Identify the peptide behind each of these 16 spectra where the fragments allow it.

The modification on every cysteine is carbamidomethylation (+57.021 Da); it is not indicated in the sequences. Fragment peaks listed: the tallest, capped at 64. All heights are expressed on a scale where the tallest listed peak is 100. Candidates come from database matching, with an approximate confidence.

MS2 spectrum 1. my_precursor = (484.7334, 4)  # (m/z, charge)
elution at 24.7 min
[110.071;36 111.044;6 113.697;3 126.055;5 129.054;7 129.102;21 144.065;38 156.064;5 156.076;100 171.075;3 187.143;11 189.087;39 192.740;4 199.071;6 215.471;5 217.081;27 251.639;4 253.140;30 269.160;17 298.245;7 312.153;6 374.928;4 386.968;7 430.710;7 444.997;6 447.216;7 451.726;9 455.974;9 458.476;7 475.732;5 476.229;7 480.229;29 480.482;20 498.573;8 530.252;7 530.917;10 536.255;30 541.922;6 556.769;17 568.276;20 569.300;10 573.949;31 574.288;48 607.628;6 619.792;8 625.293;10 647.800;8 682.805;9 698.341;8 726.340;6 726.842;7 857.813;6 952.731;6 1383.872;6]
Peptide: DTLNKDHGNDKESNVLH - almost certain, 99%
Backbone bonds with an ion: 10 of 16
Observed mass: 1934.904 Da
Assignments: 110.071 is imm. H | 156.076 is y1 | 189.087 is a2 | 199.071 is b2-H2O | 217.081 is b2 | 269.160 is y2 | 312.153 is b3-H2O | 430.710 is y15^4+ | 455.974 is y16^4+ | 480.229 is precursor-H2O^4+ | 480.482 is precursor-NH3^4+ | 536.255 is y14^3+ | 556.769 is y10^2+ | 569.300 is y5 | 573.949 is y15^3+ | 574.288 is y15^3+ isotope | 607.628 is y16^3+ | 619.792 is b11^2+ | 625.293 is y11^2+ | 682.805 is y12^2+ | 698.341 is y6

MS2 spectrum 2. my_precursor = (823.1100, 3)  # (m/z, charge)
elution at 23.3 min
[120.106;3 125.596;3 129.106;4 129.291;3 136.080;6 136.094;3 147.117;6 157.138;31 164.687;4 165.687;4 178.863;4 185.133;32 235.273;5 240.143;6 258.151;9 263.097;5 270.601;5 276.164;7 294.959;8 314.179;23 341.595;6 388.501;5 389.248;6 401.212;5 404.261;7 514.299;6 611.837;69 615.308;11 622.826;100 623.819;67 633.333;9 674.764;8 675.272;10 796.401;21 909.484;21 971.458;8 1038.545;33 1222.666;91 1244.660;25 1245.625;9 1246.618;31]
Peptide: [Carbamyl]-EAVKFLMLNRAIELYNDKEK - about even, 60%
Observed mass: 2466.308 Da
Assignments: 615.308 is y5-H2O | 909.484 is y7

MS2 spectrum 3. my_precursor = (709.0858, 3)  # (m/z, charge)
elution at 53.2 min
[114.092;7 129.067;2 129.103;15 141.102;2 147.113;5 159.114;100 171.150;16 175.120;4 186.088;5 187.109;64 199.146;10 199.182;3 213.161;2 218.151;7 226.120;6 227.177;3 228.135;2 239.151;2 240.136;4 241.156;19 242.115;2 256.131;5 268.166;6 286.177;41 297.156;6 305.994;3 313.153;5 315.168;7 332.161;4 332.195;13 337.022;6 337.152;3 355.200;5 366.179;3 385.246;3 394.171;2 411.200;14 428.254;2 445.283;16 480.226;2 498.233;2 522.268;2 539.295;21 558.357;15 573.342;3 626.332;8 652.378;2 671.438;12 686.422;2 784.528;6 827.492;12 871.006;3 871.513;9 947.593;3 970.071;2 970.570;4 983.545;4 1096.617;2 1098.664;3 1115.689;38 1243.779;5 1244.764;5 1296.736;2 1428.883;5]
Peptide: SVVVSPGAGQKPAYLLILNAK - almost certain, 99%
Backbone bonds with an ion: 16 of 20
Observed mass: 2124.236 Da
Assignments: 129.067 is int GA | 129.103 is y1-H2O | 147.113 is y1 | 159.114 is a2 | 171.150 is int VV-CO | 186.088 is int GQ | 187.109 is b2 | 199.146 is int VV | 199.182 is int LL-CO | 218.151 is y2 | 226.120 is int PGA | 227.177 is int LL | 228.135 is int LN | 242.115 is int SPG | 268.166 is b3-H2O | 286.177 is b3 | 313.153 is int SPGA | 315.168 is y3-NH3 | 332.161 is int PAY | 332.195 is y3 | 385.246 is b4 | 411.200 is int PGAGQ | 428.254 is y4-NH3 | 445.283 is y4 | 539.295 is int PGAGQK | 558.357 is y5 | 671.438 is y6 | 686.422 is y12^2+ | 784.528 is y7 | 827.492 is y16^2+ | 871.006 is y17^2+ | 947.593 is y8 | 970.071 is y19^2+ | 970.570 is y19^2+ isotope | 1098.664 is y10-NH3 | 1115.689 is y10 | 1243.779 is y11 | 1428.883 is y13

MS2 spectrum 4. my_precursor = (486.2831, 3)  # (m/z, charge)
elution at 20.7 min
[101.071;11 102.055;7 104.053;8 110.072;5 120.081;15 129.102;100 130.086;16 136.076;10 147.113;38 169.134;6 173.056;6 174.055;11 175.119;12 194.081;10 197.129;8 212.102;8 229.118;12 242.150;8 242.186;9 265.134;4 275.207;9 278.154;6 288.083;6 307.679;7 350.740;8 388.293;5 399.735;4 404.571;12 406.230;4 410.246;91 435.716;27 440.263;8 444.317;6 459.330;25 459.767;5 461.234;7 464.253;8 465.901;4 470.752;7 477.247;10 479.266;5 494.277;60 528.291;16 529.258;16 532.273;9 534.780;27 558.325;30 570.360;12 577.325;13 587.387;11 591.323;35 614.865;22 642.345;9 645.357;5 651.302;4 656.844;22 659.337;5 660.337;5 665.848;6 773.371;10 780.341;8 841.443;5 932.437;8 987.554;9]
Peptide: [Carbamyl]-GKLKGDDLQAIKK - highly likely, 90%
Backbone bonds with an ion: 10 of 12
Observed mass: 1455.827 Da
Assignments: 101.071 is imm. Q | 129.102 is y1-H2O | 130.086 is y1-NH3 | 147.113 is y1 | 212.102 is b2-NH3 | 275.207 is y2 | 288.083 is int GDD | 350.740 is y6^2+ | 388.293 is y3 | 399.735 is y7-NH3^2+ | 410.246 is y11^3+ | 459.330 is y4 | 494.277 is y9^2+ | 558.325 is y10^2+ | 570.360 is y5-NH3 | 587.387 is y5 | 614.865 is y11^2+ | 642.345 is b6 | 987.554 is y9

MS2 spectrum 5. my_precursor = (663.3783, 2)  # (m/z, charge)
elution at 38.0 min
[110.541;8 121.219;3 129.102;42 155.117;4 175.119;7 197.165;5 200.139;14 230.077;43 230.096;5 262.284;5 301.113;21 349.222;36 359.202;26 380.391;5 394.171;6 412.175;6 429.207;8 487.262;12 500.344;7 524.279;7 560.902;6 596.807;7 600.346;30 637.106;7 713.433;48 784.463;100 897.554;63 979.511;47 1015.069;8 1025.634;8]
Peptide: [Acetyl]-TERLALIQPSR - almost certain, 99%
Backbone bonds with an ion: 7 of 10
Observed mass: 1324.742 Da
Assignments: 175.119 is y1 | 359.202 is y3 | 412.175 is b3-NH3 | 429.207 is b3 | 487.262 is y4 | 524.279 is b4-H2O | 600.346 is y5 | 713.433 is y6 | 784.463 is y7 | 897.554 is y8

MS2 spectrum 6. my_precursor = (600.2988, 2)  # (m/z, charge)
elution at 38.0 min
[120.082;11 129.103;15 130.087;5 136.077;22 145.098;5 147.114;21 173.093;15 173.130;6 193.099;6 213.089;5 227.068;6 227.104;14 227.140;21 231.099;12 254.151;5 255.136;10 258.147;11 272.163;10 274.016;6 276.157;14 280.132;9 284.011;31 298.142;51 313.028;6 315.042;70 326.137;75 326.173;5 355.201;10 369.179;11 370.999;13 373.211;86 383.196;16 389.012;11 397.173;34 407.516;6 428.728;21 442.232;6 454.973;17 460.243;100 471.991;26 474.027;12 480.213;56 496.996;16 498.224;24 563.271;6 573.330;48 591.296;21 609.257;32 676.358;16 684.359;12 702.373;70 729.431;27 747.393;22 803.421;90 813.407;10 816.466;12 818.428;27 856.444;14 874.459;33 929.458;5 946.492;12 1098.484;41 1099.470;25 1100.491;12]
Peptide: [Gln->pyro-Glu]-QDVATEISPEK - almost certain, 99%
Backbone bonds with an ion: 9 of 10
Observed mass: 1198.583 Da
Assignments: 129.103 is y1-H2O | 130.087 is y1-NH3 | 145.098 is int AT-CO | 147.114 is y1 | 173.093 is int AT | 213.089 is int TE-H2O | 227.068 is b2 | 227.104 is int PE | 231.099 is int TE | 254.151 is int VAT-H2O | 258.147 is y2-H2O | 272.163 is int VAT | 276.157 is y2 | 298.142 is a3 | 326.137 is b3 | 355.201 is y3-H2O | 369.179 is a4 | 373.211 is y3 | 397.173 is b4 | 428.728 is y8-H2O^2+ | 442.232 is y4-H2O | 460.243 is y4 | 480.213 is b5-H2O | 498.224 is b5 | 573.330 is y5 | 591.296 is precursor-H2O^2+ | 609.257 is b6-H2O | 684.359 is y6-H2O | 702.373 is y6 | 803.421 is y7 | 856.444 is y8-H2O | 874.459 is y8

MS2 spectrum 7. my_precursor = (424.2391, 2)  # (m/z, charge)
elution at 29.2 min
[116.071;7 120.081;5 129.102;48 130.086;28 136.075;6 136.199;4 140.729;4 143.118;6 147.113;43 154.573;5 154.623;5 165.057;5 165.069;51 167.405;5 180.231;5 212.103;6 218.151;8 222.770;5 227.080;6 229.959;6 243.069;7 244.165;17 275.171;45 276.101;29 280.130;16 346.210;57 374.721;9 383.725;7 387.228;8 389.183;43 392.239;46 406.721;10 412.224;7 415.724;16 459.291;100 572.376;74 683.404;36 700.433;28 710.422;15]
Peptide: M[Oxidation]QLLAGAK - almost certain, 99%
Backbone bonds with an ion: 7 of 7
Observed mass: 846.464 Da
Assignments: 129.102 is y1-H2O | 130.086 is y1-NH3 | 147.113 is y1 | 212.103 is b2-CH4SO | 218.151 is y2 | 275.171 is y3 | 276.101 is b2 | 346.210 is y4 | 389.183 is b3 | 392.239 is precursor-CH4SO^2+ | 415.724 is precursor-NH3^2+ | 459.291 is y5 | 572.376 is y6 | 683.404 is y7-NH3 | 700.433 is y7

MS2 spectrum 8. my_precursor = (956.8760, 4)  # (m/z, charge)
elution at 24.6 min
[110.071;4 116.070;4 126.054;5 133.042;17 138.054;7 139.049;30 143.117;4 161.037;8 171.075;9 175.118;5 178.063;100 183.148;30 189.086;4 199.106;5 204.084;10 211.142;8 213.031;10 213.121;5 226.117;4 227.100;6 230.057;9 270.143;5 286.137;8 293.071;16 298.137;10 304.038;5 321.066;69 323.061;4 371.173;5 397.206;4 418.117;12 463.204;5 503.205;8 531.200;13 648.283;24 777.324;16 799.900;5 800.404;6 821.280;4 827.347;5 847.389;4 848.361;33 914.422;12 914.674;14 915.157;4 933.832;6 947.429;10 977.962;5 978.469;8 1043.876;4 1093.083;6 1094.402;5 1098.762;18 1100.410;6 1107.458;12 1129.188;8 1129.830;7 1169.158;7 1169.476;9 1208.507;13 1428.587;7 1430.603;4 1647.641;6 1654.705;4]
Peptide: CCPIPEAVCCSDHQHCCPQGYTCVAEGQCQR - highly likely, 90%
Backbone bonds with an ion: 13 of 30
Observed mass: 3823.475 Da
Assignments: 110.071 is imm. H | 133.042 is a1 | 175.118 is y1 | 293.071 is a2 | 298.137 is int PEA | 321.066 is b2 | 371.173 is int CPI | 397.206 is int PEAV | 418.117 is b3 | 463.204 is y3 | 503.205 is a4 | 531.200 is b4 | 648.283 is y5 | 777.324 is y6 | 827.347 is y14^2+ | 848.361 is y7 | 947.429 is y8 | 1098.762 is y27^3+ | 1107.458 is y9 | 1208.507 is y10 | 1428.587 is y12

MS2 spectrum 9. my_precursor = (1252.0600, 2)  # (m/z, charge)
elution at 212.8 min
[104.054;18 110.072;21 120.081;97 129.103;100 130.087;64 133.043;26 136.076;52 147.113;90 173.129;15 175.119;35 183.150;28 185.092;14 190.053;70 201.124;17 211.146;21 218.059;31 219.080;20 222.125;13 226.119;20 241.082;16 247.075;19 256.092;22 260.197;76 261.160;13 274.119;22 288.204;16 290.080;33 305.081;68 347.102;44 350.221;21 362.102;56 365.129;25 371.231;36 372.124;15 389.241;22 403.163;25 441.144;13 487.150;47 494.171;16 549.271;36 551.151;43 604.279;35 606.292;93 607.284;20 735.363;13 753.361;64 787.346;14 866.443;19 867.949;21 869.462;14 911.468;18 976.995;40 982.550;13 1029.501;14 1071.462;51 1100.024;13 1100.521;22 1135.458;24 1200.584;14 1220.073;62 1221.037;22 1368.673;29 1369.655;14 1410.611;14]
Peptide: [Acetyl]-M[Oxidation]DMDMSPLRPQNYLFGCELK - almost certain, 99%
Backbone bonds with an ion: 14 of 19
Observed mass: 2502.105 Da
Assignments: 104.054 is imm. M | 120.081 is imm. F | 129.103 is y1-H2O | 130.087 is y1-NH3 | 133.043 is imm. C(cam) | 136.076 is imm. Y | 147.113 is y1 | 183.150 is int PL-CO | 185.092 is int SP | 190.053 is b1 | 211.146 is int PL | 218.059 is int GC | 219.080 is int MS | 226.119 is int PQ | 241.082 is b2-CH4SO | 247.075 is int DM | 260.197 is y2 | 261.160 is int LF | 290.080 is int CE | 305.081 is b2 | 347.102 is int GCE | 362.102 is int DMD | 365.129 is int FGC | 371.231 is y3-H2O | 372.124 is b3-CH4SO | 389.241 is y3 | 403.163 is int CEL | 487.150 is b4-CH4SO | 494.171 is int FGCE | 549.271 is y4 | 551.151 is b4 | 606.292 is y5 | 753.361 is y6 | 866.443 is y7 | 867.949 is y14^2+ | 911.468 is y15^2+ | 976.995 is y16^2+ | 1029.501 is y8 | 1071.462 is b9-CH4SO | 1100.024 is y18^2+ | 1100.521 is y18^2+ isotope | 1135.458 is b9 | 1368.673 is y11 | 1410.611 is b12-CH4SO

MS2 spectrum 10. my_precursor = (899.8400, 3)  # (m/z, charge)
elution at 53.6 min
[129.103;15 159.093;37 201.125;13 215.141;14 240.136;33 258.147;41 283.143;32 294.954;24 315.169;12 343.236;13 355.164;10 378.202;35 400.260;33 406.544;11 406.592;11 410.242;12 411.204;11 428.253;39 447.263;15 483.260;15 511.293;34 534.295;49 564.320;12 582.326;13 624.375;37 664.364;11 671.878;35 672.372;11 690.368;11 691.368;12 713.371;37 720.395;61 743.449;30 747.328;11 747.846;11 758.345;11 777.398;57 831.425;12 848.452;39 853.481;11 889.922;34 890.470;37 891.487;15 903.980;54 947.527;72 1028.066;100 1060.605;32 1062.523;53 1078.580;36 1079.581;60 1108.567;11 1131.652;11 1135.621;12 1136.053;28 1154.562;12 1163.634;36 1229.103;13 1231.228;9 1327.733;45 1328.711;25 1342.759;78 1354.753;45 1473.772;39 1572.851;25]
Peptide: [Carbamyl]-EKVRREGVKVMPNAIVQSVGVSSGK - highly likely, 90%
Backbone bonds with an ion: 10 of 24
Observed mass: 2696.498 Da
Assignments: 129.103 is y1-H2O | 283.143 is b2-H2O | 315.169 is int VQS | 378.202 is y4 | 428.253 is int IVQS | 534.295 is y6 | 671.878 is y14^2+ | 720.395 is y8 | 831.425 is y9-NH3 | 848.452 is y9 | 947.527 is y10 | 1060.605 is y11 | 1131.652 is y12 | 1342.759 is y14 | 1473.772 is y15 | 1572.851 is y16

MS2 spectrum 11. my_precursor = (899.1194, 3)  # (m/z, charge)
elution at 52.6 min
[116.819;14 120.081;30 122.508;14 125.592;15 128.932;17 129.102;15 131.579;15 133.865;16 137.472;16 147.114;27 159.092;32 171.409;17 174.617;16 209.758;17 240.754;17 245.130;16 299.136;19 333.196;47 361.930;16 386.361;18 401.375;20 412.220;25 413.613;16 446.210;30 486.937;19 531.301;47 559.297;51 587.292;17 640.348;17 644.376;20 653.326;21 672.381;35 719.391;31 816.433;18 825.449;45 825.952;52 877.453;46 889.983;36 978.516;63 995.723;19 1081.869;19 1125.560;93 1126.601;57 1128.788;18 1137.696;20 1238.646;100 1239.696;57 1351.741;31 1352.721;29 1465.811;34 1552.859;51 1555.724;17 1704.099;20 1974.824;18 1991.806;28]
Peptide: [Carbamyl]-DVQTQQRFPSNLLFTSASGELWK - highly likely, 90%
Backbone bonds with an ion: 8 of 22
Observed mass: 2694.336 Da
Assignments: 120.081 is imm. F | 129.102 is y1-H2O | 147.114 is y1 | 159.092 is imm. W | 299.136 is int PSN | 333.196 is y2 | 412.220 is int PSNL | 446.210 is int FPSN | 672.381 is int PSNLLF | 719.391 is y6 | 816.433 is y15-H2O^2+ | 825.449 is y15^2+ | 825.952 is y15^2+ isotope | 877.453 is y8 | 889.983 is y16-H2O^2+ | 1125.560 is y10 | 1238.646 is y11 | 1351.741 is y12

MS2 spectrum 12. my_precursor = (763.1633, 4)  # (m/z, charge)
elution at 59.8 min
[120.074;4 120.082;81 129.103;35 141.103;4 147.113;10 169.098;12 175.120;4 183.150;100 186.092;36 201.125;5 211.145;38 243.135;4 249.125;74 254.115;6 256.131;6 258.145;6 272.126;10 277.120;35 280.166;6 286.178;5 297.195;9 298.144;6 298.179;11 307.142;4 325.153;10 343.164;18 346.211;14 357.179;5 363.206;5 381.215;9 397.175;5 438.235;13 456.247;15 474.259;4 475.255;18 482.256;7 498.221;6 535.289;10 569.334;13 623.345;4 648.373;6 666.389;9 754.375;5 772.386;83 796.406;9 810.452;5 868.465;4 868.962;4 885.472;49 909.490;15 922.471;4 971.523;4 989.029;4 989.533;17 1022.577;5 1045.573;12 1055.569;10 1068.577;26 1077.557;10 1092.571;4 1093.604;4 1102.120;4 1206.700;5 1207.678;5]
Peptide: FEPLSTTALILEDRPANLPAKPAEEAQK - highly likely, 90%
Backbone bonds with an ion: 12 of 27
Observed mass: 3048.624 Da
Assignments: 120.082 is imm. F | 129.103 is y1-H2O | 141.103 is int PA-CO | 147.113 is y1 | 169.098 is int PA | 183.150 is int PL-CO | 201.125 is int LS | 211.145 is int PL | 243.135 is int LE | 249.125 is a2 | 258.145 is y2-NH3 | 277.120 is b2 | 280.166 is int PLS-H2O | 286.178 is int TAL | 297.195 is int PAK | 298.144 is int PAE | 298.179 is int PLS | 346.211 is y3 | 456.247 is y13^3+ | 475.255 is y4 | 498.221 is int PAEEA | 754.375 is y7-H2O | 772.386 is y7 | 810.452 is y15^2+ | 868.962 is b16-H2O^2+ | 971.523 is y9 | 989.029 is y18^2+ | 1045.573 is y19^2+ | 1068.577 is y10 | 1093.604 is y20-NH3^2+ | 1102.120 is y20^2+

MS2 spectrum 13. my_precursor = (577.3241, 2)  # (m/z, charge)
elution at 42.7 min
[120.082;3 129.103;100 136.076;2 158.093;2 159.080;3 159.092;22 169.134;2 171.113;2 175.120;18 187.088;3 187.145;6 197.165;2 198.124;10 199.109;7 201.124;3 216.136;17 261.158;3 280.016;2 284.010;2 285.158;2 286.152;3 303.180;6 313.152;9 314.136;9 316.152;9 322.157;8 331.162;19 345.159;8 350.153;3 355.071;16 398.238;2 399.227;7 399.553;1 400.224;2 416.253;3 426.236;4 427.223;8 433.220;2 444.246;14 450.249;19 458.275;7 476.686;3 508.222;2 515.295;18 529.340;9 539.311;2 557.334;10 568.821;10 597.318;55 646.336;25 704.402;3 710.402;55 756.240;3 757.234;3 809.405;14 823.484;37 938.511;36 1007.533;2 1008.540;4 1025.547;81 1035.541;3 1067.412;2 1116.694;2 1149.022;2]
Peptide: KSDIIFFQR - almost certain, 99%
Backbone bonds with an ion: 8 of 8
Observed mass: 1152.634 Da
Assignments: 120.082 is imm. F | 158.093 is y1-NH3 | 175.120 is y1 | 198.124 is b2-H2O | 199.109 is b2-NH3 | 216.136 is b2 | 286.152 is y2-NH3 | 303.180 is y2 | 313.152 is b3-H2O | 314.136 is b3-NH3 | 316.152 is int SDI | 331.162 is b3 | 416.253 is a4 | 426.236 is b7^2+ | 427.223 is b4-NH3 | 433.220 is y3-NH3 | 444.246 is b4 | 450.249 is y3 | 529.340 is a5 | 557.334 is b5 | 597.318 is y4 | 704.402 is b6 | 710.402 is y5 | 823.484 is y6 | 938.511 is y7 | 1007.533 is y8-H2O | 1025.547 is y8

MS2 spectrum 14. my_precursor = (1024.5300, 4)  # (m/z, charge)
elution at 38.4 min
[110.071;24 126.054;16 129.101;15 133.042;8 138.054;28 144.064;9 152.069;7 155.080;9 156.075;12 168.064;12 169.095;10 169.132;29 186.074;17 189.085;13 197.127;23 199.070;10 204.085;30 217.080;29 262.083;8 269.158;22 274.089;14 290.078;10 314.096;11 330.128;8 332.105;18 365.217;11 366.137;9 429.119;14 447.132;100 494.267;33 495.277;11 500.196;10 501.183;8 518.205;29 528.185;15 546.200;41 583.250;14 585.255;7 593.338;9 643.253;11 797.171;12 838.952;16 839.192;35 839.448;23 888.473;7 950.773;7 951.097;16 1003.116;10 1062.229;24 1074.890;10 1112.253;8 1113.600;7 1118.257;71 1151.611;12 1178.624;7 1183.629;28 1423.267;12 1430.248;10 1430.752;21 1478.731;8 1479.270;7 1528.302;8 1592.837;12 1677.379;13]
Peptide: DTDDVPVPAPAGDQKEVDTSEKKLLERLPEVEVPQHL picked at isotope +1 - highly likely, 85%
Backbone bonds with an ion: 10 of 36
Observed mass: 4094.091 Da (M+1 peak)
Assignments: 110.071 is imm. H | 169.095 is int PA | 169.132 is int VP-CO | 189.085 is a2 | 197.127 is int VP | 199.070 is b2-H2O | 217.080 is b2 | 269.158 is y2 | 314.096 is b3-H2O | 330.128 is int DDV | 332.105 is b3 | 365.217 is int PVPA | 429.119 is b4-H2O | 447.132 is b4 | 494.267 is y4 | 518.205 is a5 | 528.185 is b5-H2O | 546.200 is b5 | 593.338 is y5 | 643.253 is b6 | 1062.229 is y28^3+ | 1118.257 is y30^3+ | 1183.629 is y32^3+ | 1592.837 is y28^2+

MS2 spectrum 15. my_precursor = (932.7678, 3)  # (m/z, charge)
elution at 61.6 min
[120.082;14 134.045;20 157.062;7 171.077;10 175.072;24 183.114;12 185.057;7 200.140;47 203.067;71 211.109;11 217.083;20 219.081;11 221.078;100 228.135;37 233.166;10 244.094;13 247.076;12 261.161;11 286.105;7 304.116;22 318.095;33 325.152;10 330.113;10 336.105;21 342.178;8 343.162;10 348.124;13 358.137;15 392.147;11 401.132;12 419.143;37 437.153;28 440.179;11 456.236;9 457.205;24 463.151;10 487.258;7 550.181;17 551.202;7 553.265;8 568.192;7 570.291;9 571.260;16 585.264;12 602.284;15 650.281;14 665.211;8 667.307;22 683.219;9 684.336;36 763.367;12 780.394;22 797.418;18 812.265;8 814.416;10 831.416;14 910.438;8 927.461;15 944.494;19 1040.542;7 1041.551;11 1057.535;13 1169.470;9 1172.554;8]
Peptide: NLNDQVLFIDQGNRPLFEDMTDSD - almost certain, 99%
Backbone bonds with an ion: 15 of 23
Observed mass: 2795.282 Da
Assignments: 120.082 is imm. F | 134.045 is y1 | 200.140 is a2 | 203.067 is y2-H2O | 211.109 is b2-NH3 | 217.083 is int TD | 219.081 is int DM-CO | 221.078 is y2 | 228.135 is b2 | 233.166 is int LF-CO | 244.094 is int DQ | 247.076 is int DM | 261.161 is int LF | 286.105 is int TDS-H2O | 304.116 is int TDS | 318.095 is y3-H2O | 325.152 is b3-NH3 | 330.113 is int DMT-H2O | 336.105 is y3 | 342.178 is b3 | 343.162 is int LND | 348.124 is int DMT | 358.137 is int NDQ | 392.147 is int FED | 419.143 is y4-H2O | 437.153 is y4 | 440.179 is b4-NH3 | 456.236 is int QGNR | 457.205 is b4 | 463.151 is int DMTD | 487.258 is int PLFE | 550.181 is y5-H2O | 568.192 is y5 | 585.264 is b5 | 602.284 is int PLFED | 665.211 is y6-H2O | 667.307 is b6-NH3 | 683.219 is y6 | 684.336 is b6 | 780.394 is b7-NH3 | 797.418 is b7 | 812.265 is y7 | 814.416 is b14^2+ | 927.461 is b8-NH3 | 944.494 is b8 | 1040.542 is b9-NH3 | 1057.535 is b18^2+ | 1169.470 is y10

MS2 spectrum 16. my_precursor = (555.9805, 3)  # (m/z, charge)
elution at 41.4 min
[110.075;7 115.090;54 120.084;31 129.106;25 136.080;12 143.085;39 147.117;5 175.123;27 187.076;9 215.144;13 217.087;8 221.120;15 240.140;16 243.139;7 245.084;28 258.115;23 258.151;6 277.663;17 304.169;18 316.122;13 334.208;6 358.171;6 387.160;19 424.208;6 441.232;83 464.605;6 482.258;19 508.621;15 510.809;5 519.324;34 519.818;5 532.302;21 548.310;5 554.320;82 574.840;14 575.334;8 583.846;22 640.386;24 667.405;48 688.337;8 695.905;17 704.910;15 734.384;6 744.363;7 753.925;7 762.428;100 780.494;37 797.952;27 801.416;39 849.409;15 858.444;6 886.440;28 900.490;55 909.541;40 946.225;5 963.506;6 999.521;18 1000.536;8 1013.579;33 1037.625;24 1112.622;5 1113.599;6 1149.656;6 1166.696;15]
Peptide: EIEKEKELLIHER - highly likely, 90%
Backbone bonds with an ion: 4 of 12
Observed mass: 1664.920 Da
Assignments: 482.258 is b4-H2O | 548.310 is b9-NH3^2+ | 886.440 is b7 | 999.521 is b8 | 1037.625 is y8 | 1112.622 is b9

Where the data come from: The origin of the sample is Homo sapiens. Precursor fragmentation: HCD.